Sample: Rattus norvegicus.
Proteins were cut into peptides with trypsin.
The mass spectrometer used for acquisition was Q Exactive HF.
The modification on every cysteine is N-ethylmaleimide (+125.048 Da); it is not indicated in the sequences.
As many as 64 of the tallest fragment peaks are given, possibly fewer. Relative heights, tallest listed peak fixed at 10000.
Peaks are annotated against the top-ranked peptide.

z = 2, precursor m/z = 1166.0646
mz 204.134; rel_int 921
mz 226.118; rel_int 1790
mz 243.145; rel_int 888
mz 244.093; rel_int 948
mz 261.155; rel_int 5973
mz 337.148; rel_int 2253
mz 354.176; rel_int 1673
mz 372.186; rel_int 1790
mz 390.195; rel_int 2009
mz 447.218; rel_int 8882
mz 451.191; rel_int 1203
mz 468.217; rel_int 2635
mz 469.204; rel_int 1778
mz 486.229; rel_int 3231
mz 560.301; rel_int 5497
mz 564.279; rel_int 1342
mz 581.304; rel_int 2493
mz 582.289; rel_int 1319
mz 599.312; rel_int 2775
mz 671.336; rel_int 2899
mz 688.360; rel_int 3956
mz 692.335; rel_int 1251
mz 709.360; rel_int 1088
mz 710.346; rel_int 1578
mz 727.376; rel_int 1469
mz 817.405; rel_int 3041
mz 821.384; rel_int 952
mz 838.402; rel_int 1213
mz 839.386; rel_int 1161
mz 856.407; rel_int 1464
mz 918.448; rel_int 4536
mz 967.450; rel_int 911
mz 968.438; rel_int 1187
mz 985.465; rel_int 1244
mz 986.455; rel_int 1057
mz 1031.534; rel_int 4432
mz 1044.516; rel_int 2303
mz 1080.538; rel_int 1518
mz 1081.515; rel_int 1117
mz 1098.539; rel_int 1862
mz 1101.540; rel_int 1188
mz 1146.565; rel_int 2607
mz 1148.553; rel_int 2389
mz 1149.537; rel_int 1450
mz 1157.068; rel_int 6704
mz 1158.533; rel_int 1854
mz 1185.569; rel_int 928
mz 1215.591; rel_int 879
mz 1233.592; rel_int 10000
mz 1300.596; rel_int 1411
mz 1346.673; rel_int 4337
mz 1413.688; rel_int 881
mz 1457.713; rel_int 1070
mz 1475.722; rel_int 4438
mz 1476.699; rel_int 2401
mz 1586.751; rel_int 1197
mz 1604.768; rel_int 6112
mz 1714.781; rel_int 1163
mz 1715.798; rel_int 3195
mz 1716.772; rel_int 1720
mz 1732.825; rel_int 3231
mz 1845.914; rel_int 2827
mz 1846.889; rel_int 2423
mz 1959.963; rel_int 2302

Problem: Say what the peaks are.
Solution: 204.13 is y2 +GK, 261.16 is y3 +G, 390.20 is y4 +E, 447.22 is y5 +G, 560.30 is y6 +L, 688.36 is y7 +Q, 817.41 is y8 +E, 918.45 is y9 +T, 1031.53 is y10 +L, 1146.57 is y11 +D, 1233.59 is y12 +S, 1346.67 is y13 +I, 1475.72 is y14 +E, 1604.77 is y15 +E, 1732.83 is y16 +Q, 1845.91 is y17 +L, 1959.96 is y18 +N, 1044.52 is y19(2+) +K, 1101.54 is y20(2+) +N, 244.09 is b2 +EN, 372.19 is b3 +K, 486.23 is b4 +N, 599.31 is b5 +L, 727.38 is b6 +Q, 856.41 is b7 +E, 985.47 is b8 +E, 1098.54 is b9 +I, 1185.57 is b10 +S, 1300.60 is b11 +D, 1413.69 is b12 +L, 243.15 is y3-18, 671.34 is y7-17, 1215.59 is y12-18, 1457.71 is y14-18, 1586.75 is y15-18, 1714.78 is y16-18, 1715.80 is y16-17, 354.18 is b3-18, 468.22 is b4-18, 469.20 is b4-17, 581.30 is b5-18, 582.29 is b5-17, 709.36 is b6-18, 710.35 is b6-17, 838.40 is b7-18, 839.39 is b7-17, 967.45 is b8-18, 968.44 is b8-17, 1080.54 is b9-18, 1081.52 is b9-17, 1157.07 is prec-18(2+)

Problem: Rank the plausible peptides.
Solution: ENKNLQEEISDLTEQLGEGGK [99%]

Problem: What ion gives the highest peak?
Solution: Ion y12 is the peak at m/z 1233.592: the last 12 residues (SDLTEQLGEGGK), charge 1+.

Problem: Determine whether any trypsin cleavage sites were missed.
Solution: The count is 1, after K3.